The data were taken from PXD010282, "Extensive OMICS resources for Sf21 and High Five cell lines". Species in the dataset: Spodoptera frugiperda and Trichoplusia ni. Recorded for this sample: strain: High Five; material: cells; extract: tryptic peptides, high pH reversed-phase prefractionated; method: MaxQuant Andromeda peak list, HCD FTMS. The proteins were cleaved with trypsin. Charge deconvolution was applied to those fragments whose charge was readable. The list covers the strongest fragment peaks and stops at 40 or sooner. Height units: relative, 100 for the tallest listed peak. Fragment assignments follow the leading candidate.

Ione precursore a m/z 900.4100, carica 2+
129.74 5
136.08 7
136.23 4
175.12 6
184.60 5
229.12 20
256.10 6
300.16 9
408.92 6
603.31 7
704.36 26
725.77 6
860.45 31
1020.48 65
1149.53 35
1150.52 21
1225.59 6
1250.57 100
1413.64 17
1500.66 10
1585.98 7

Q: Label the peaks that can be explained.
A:
- 175.12: y1+
- 603.31: y5+
- 704.36: y6+
- 860.45: y8+
- 1020.48: y9+
- 1149.53: y10+
- 1250.57: y11+
- 1413.64: y12+
- 1500.66: y13+
- 229.12: b2+
- 300.16: b3+
- 136.08: Imm-Y

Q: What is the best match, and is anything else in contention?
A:
1. LDASYTEC[+57.0215]GVTEEAVR (high)